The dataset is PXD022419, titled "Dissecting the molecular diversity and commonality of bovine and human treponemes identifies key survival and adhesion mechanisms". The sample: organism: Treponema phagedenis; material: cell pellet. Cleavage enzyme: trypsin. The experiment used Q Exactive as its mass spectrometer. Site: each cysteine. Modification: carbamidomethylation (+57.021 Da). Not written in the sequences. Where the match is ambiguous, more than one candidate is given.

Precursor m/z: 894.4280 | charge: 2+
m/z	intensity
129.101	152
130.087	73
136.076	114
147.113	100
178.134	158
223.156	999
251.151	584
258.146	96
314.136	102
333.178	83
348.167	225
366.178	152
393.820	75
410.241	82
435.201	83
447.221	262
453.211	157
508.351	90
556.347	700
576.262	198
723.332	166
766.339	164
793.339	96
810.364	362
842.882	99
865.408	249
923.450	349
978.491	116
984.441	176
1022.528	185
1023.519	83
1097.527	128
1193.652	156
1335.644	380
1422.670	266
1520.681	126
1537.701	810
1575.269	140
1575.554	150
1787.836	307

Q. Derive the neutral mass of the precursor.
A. A neutral mass of 1786.841 Da follows from (m/z − 1.00728) × 2.

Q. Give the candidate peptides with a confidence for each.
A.
  HIDSPTDVLSFENGEK [very strong, 99%]

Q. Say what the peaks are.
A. y1 = 147.113, y3 = 333.178, y4 = 447.221, y5 = 576.262, y6 = 723.332, y7 = 810.364, y8 = 923.450, y12 = 1335.644, y13 = 1422.670, y14 = 1537.701, b2 = 251.151, b3 = 366.178, b4 = 453.211, b7 = 766.339, b8 = 865.408, b9 = 978.491, y1-18 = 129.101, y1-17 = 130.087, y2-18 = 258.146, y7-17 = 793.339, y14-17 = 1520.681, b3-18 = 348.167, b4-18 = 435.201, a2 = 223.156, PTD internal = 314.136

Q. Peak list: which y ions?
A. y1, y3, y4, y5, y6, y7, y8, y12, y13 and y14.

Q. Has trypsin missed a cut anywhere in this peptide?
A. Missed sites: 0.

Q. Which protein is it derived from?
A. Endoribonuclease YbeY (ybeY, A0A0B7GTA1, Treponema phagedenis), residues 61 to 76.